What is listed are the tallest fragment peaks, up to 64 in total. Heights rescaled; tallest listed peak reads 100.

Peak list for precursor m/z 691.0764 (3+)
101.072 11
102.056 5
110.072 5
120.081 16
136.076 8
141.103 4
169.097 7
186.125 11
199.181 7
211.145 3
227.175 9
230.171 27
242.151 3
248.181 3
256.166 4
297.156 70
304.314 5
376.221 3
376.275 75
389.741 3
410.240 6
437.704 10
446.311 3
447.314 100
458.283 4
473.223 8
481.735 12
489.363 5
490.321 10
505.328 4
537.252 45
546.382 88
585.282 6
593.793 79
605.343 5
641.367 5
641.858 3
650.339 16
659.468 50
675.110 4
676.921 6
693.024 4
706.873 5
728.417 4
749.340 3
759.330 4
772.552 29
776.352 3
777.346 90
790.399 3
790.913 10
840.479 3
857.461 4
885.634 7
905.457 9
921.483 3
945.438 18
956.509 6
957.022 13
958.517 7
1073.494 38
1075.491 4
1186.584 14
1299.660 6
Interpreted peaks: {"y1 +K[TMT6plex]": 376.275, "y2 +A": 447.314, "y3 +V": 546.382, "y4 +L": 659.468, "y5 +L": 772.552, "y6 +L": 885.634, "b5": 777.346, "b7 +PA": 945.438, "b8 +Q": 1073.494, "b9 +L": 1186.584, "b10 +L": 1299.660, "b5-18": 759.330, "internal PA-28": 141.103, "internal PA": 169.097, "internal LL-28": 199.181, "internal LL": 227.175, "internal QL": 242.151, "internal PAQ": 297.156, "internal PAQL": 410.240, "Imm-Q": 101.072, "Imm-E": 102.056, "cleaved tag": 230.171}
Match: [TMT6plex]-SDESEPAQLLLLVAK[TMT6plex]
Match confidence: firm
Formula: C87[13C]8H161N19[15N]2O29; Calculated monoisotopic mass: 2070.1978 Da; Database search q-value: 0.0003; From protein: Centrosomal protein 250 (Cep250, F1M7J7); Taxon: Rattus norvegicus

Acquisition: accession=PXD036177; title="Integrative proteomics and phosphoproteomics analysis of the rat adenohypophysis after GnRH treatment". The sample analysed here came from Rattus norvegicus. Digest: trypsin. The peptide ions were fragmented by HCD; the mass spectrometer was Q Exactive HF.